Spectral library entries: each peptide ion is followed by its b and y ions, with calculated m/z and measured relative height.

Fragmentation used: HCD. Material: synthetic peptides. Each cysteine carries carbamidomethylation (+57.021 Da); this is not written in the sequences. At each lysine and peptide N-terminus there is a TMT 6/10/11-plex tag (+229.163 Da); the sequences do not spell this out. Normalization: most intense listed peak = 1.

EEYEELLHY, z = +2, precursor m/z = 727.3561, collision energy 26
1135.572 -- 1.000 = b7
636.819 -- 0.550 = b8++
1022.488 -- 0.520 = b6
319.140 -- 0.470 = y2
909.404 -- 0.280 = b5
432.224 -- 0.060 = y3
780.361 -- 0.060 = b4
545.308 -- 0.030 = y4
488.255 -- 0.020 = b2
651.319 -- 0.020 = b3
674.351 -- 0.010 = y5
966.457 -- 0.010 = y7

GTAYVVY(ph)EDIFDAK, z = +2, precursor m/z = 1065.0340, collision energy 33
447.313 -- 1.000 = y2
376.276 -- 0.710 = y1
721.408 -- 0.390 = b5
822.492 -- 0.330 = y5
622.340 -- 0.310 = b4
459.276 -- 0.280 = b3
820.477 -- 0.260 = b6
562.340 -- 0.200 = y3
1307.576 -- 0.200 = b9
388.239 -- 0.150 = b2
1309.591 -- 0.140 = y8
1420.660 -- 0.130 = b10
709.408 -- 0.120 = y4
1408.660 -- 0.120 = y9
1682.755 -- 0.110 = b12

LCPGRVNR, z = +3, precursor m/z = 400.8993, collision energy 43
175.119 -- 1.000 = y1
343.254 -- 0.940 = b1
503.285 -- 0.610 = b2
388.230 -- 0.340 = y3
349.706 -- 0.230 = y6++
289.162 -- 0.190 = y2
429.722 -- 0.180 = y7++
407.234 -- 0.150 = b5++
657.359 -- 0.100 = b4
698.406 -- 0.040 = y6
301.180 -- 0.030 = y5++

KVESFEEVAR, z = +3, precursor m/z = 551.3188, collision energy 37
654.366 -- 1.000 = b7++
589.845 -- 0.500 = b6++
175.119 -- 0.440 = y1
408.273 -- 0.240 = b3++
703.900 -- 0.220 = b8++
837.410 -- 0.190 = y7
739.419 -- 0.180 = b9++
345.224 -- 0.170 = y3
294.218 -- 0.140 = b1++
474.267 -- 0.140 = y4
525.323 -- 0.140 = b5++
451.789 -- 0.130 = b4++
1065.521 -- 0.120 = y9
966.453 -- 0.110 = y8
750.378 -- 0.080 = y6
343.752 -- 0.060 = b2++
603.310 -- 0.060 = y5
246.156 -- 0.030 = y2
1307.725 -- 0.030 = b7
587.428 -- 0.020 = b1
815.539 -- 0.010 = b3
902.571 -- 0.010 = b4
1178.682 -- 0.010 = b6

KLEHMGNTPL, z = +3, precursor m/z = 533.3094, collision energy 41
483.810 -- 1.000 = b4++
415.281 -- 0.910 = b3++
229.155 -- 0.760 = y2
634.863 -- 0.300 = b7++
577.841 -- 0.200 = b6++
549.331 -- 0.170 = b5++
829.555 -- 0.150 = b3
587.428 -- 0.090 = b1
350.760 -- 0.070 = b2++
294.218 -- 0.050 = b1++
700.512 -- 0.040 = b2
330.202 -- 0.020 = y3
966.614 -- 0.020 = b4

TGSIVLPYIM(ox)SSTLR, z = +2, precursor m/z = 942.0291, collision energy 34
800.508 -- 1.000 = b6
687.424 -- 0.970 = b5
588.355 -- 0.670 = b4
475.271 -- 0.470 = b3
175.119 -- 0.400 = y1
331.218 -- 0.340 = b1
1083.550 -- 0.170 = y9
388.239 -- 0.160 = b2
476.283 -- 0.140 = y4
1060.624 -- 0.100 = b8
563.315 -- 0.090 = y5
288.203 -- 0.080 = y2
389.251 -- 0.060 = y3
1196.634 -- 0.060 = y10
1173.708 -- 0.050 = b9
1295.703 -- 0.040 = y11
710.350 -- 0.020 = y6
897.561 -- 0.020 = b7
542.279 -- 0.010 = y9++
823.434 -- 0.010 = y7
1495.819 -- 0.010 = y13
1552.840 -- 0.010 = y14

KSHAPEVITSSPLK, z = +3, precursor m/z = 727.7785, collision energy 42
554.829 -- 1.000 = b6++
406.263 -- 0.910 = b3++
376.276 -- 0.750 = y1
586.413 -- 0.680 = y3
441.782 -- 0.640 = b4++
587.428 -- 0.350 = b1
604.364 -- 0.280 = b7++
811.519 -- 0.220 = b3
861.524 -- 0.220 = y6
673.445 -- 0.210 = y4
674.460 -- 0.180 = b2
760.477 -- 0.180 = y5
489.360 -- 0.170 = y2
882.556 -- 0.160 = b4
337.734 -- 0.140 = b2++
490.308 -- 0.120 = b5++
293.710 -- 0.060 = y3++
294.218 -- 0.060 = b1++
974.608 -- 0.060 = y7
660.906 -- 0.050 = b8++
1108.651 -- 0.040 = b6
1299.772 -- 0.030 = y10
1073.677 -- 0.020 = y8
1207.720 -- 0.010 = b7

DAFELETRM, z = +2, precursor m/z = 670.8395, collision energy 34
407.207 -- 1.000 = y3
692.345 -- 0.550 = b4
345.197 -- 0.420 = b1
934.472 -- 0.370 = b6
596.314 -- 0.290 = b8++
649.334 -- 0.270 = y5
805.429 -- 0.240 = b5
416.234 -- 0.200 = b2
563.303 -- 0.180 = b3
996.482 -- 0.180 = y8
150.058 -- 0.050 = y1
306.159 -- 0.050 = y2
925.445 -- 0.050 = y7
778.376 -- 0.040 = y6
1035.520 -- 0.040 = b7
536.250 -- 0.030 = y4

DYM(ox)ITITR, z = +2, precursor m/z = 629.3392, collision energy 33
175.119 -- 1.000 = y1
345.197 -- 0.500 = b1
869.428 -- 0.170 = b5
508.260 -- 0.160 = b2
655.296 -- 0.160 = b3
490.298 -- 0.130 = y4
768.380 -- 0.130 = b4
603.382 -- 0.110 = y5
389.251 -- 0.100 = y3
982.512 -- 0.090 = b6
1083.559 -- 0.090 = b7
913.481 -- 0.080 = y7
276.167 -- 0.070 = y2

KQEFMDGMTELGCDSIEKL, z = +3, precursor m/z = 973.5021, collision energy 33
619.336 -- 1.000 = b6++
828.412 -- 0.841 = b10++
1150.598 -- 0.523 = y8
647.847 -- 0.386 = b7++
713.367 -- 0.386 = b8++
763.891 -- 0.386 = b9++
618.402 -- 0.364 = y3
818.518 -- 0.318 = y5
884.954 -- 0.318 = b11++
489.360 -- 0.273 = y2
933.545 -- 0.182 = y6
1263.682 -- 0.182 = y9
422.768 -- 0.159 = b3++
1093.576 -- 0.159 = y7
587.428 -- 0.136 = b1
731.486 -- 0.136 = y4
913.465 -- 0.136 = b12++
561.823 -- 0.114 = b5++
1237.665 -- 0.114 = b6
496.302 -- 0.091 = b4++
844.529 -- 0.091 = b3
1050.994 -- 0.091 = b14++
1094.510 -- 0.091 = b15++
358.247 -- 0.045 = b2++
632.344 -- 0.045 = y9++
715.487 -- 0.045 = b2
993.480 -- 0.045 = b13++
1294.687 -- 0.045 = b7
1392.724 -- 0.045 = y10
1425.727 -- 0.045 = b8
1493.772 -- 0.045 = y11
294.218 -- 0.023 = b1++
547.292 -- 0.023 = y7++
991.598 -- 0.023 = b4
1151.052 -- 0.023 = b16++
1681.834 -- 0.023 = y13

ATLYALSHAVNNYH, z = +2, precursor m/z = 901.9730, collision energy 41
749.440 -- 1.000 = b5
156.077 -- 0.940 = y1
678.402 -- 0.740 = b4
949.556 -- 0.720 = b7
862.524 -- 0.540 = b6
515.339 -- 0.530 = b3
402.255 -- 0.390 = b2
301.207 -- 0.290 = b1
579.329 -- 0.200 = b9++
319.140 -- 0.190 = y2
543.811 -- 0.190 = b8++
547.226 -- 0.070 = y4
1086.615 -- 0.050 = b8
628.864 -- 0.040 = b10++
433.183 -- 0.030 = y3
685.885 -- 0.030 = b11++

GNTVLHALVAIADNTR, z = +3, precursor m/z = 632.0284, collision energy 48
601.351 -- 1.000 = b4
714.435 -- 0.880 = b5
502.282 -- 0.790 = b3
390.210 -- 0.350 = y3
426.250 -- 0.260 = b6++
175.119 -- 0.180 = y1
401.235 -- 0.170 = b2
760.395 -- 0.150 = y7
461.769 -- 0.120 = b7++
859.463 -- 0.100 = y8
972.547 -- 0.070 = y9
276.167 -- 0.060 = y2
287.192 -- 0.060 = b1
576.274 -- 0.060 = y5
689.358 -- 0.060 = y6
1043.584 -- 0.060 = y10
505.237 -- 0.040 = y4
603.364 -- 0.030 = b10++
518.311 -- 0.020 = b8++
1180.643 -- 0.010 = y11

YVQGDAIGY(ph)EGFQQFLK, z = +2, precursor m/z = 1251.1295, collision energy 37
376.276 -- 1.000 = y1
792.409 -- 1.000 = b5
393.234 -- 0.940 = b1
863.446 -- 0.580 = b6
492.302 -- 0.540 = b2
489.360 -- 0.450 = y2
620.361 -- 0.410 = b3
636.428 -- 0.360 = y3
976.530 -- 0.350 = b7
764.487 -- 0.280 = y4
677.382 -- 0.180 = b4
892.545 -- 0.180 = y5
1033.552 -- 0.180 = b8
1096.635 -- 0.170 = y7
1225.678 -- 0.100 = y8
1525.729 -- 0.090 = y10
1276.581 -- 0.080 = b9
1039.614 -- 0.070 = y6
1709.850 -- 0.060 = y12